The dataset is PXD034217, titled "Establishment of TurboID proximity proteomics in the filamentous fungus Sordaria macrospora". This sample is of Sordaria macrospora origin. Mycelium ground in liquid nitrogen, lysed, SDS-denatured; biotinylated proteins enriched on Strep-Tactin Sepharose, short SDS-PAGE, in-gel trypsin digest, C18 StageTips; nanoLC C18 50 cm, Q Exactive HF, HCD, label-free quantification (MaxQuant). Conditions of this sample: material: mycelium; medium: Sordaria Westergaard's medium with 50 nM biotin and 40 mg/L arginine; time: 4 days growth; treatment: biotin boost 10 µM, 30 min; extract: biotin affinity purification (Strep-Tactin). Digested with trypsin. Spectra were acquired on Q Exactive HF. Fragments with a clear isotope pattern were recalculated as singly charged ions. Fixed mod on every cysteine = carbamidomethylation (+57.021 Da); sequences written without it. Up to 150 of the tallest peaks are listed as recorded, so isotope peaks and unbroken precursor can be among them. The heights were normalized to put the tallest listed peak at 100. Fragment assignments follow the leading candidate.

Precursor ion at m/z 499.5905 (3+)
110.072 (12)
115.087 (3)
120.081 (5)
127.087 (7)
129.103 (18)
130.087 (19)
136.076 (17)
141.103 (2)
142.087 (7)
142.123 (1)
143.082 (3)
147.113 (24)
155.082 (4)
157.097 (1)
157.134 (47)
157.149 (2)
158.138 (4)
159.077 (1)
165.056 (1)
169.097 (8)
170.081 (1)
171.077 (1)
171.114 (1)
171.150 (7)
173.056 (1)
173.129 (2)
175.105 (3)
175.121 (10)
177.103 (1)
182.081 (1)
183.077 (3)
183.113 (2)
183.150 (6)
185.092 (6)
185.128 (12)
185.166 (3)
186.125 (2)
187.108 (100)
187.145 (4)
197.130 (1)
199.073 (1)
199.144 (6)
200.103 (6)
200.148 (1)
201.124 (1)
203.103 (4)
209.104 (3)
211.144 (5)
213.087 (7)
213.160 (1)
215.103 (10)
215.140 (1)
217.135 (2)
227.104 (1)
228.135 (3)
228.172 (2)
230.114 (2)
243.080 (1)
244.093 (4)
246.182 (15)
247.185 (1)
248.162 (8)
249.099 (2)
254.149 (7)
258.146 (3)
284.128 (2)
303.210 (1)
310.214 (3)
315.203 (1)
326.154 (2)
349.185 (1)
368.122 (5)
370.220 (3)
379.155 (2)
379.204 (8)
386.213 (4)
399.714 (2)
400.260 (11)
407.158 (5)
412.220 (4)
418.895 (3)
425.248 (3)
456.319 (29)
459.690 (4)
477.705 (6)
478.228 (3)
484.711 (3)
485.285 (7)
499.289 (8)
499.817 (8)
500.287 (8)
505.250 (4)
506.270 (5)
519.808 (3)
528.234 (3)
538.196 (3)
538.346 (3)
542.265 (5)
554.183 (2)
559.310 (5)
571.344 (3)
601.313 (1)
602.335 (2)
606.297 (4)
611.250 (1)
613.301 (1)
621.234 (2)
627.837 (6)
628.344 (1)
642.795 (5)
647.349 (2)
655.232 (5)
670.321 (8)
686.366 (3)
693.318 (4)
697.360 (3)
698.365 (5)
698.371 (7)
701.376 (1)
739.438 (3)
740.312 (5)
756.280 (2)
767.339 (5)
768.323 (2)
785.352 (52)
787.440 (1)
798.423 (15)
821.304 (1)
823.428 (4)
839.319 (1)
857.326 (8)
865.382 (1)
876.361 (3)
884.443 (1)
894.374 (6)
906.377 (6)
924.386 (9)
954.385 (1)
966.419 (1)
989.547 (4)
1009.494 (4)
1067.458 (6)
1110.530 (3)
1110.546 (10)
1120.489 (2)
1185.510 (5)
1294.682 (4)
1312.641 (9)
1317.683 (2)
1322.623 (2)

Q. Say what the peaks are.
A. y1 +K = 147.113 | y2 +V = 246.182 | y4 +PI = 456.319 | y5 +D = 571.344 | y6 +D = 686.366 | y7 +H = 823.428 | y7^2+ = 412.220 | y9 +GE = 1009.494 | y9^2+ = 505.250 | y10 +T = 1110.546 | y11^2+ +T = 606.297 | y12 +T = 1312.641 | b2 +AL = 185.128 | y1-H2O = 129.103 | y1-NH3 = 130.087 | y2-H2O = 228.172 | b11-H2O = 1120.489 | a2 = 157.134 | int PIV = 310.214 | int HDD = 368.122 | imm. H = 110.072 | a2 iso1 = 158.138 | y2 iso1 = 247.185

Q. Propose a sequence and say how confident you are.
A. ALTTTGEHDDPIVK
Match confidence: very strong, 99%